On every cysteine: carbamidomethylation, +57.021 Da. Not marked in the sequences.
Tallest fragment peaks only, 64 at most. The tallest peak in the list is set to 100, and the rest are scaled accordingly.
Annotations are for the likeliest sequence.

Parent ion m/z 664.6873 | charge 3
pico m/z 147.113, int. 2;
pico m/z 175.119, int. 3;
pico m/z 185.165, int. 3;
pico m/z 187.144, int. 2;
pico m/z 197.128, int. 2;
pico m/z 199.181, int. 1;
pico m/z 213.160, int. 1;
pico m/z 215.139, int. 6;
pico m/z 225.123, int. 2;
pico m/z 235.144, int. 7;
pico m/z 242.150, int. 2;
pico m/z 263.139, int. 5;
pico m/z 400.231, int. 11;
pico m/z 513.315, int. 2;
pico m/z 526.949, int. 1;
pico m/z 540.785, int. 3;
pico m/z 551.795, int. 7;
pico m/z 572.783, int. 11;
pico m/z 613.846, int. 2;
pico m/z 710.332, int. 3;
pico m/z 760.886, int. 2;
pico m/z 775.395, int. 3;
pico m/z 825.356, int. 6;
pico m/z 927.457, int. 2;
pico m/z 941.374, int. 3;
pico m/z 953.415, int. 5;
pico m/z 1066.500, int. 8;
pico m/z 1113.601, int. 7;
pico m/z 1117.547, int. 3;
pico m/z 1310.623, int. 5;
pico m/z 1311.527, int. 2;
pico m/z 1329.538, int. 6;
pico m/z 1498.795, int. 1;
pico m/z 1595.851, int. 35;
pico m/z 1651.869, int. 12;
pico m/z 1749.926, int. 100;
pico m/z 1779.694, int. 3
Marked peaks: 175.119 [y_1], 400.231 [y_4], 513.315 [y_5], 1113.601 [y_12], 613.846 [y_13++], 1498.795 [y_16], 1595.851 [y_17], 1749.926 [y_19], 225.123 [b_2-H2O], 215.139 [a_2], 242.150 [internal QL]
Candidates, best first: {"ELPGPGSQLGGTAGEKLPAGR": "fairly high"}
Mods: none; Chemical formula: C85H142N26O29; Calculated mass: 1991.0436 Da; Precursor error: -1.8 ppm; Bond coverage: 8 of 20; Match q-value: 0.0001; Protein match: Translation initiation factor eIF2B subunit delta (Eif2b4, Q61749); Location: 75-95; Organism: Mus musculus; Residues the ladder does not order: E1-L2, P3-G4, G6-Q8, G10-K16, P18-G20

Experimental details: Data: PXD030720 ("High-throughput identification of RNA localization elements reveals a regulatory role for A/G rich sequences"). The sample analysed here came from Mus musculus. Conditions of this sample: material: RNA pull-down eluate from differentiated neuronal cell lysate; extract: desthiobiotinylated RNA affinity purification. Enzyme used for proteolysis: trypsin. The peptides were measured on Q Exactive HF. Processing: isotope clusters collapsed and converted to charge 1; other peaks left as measured.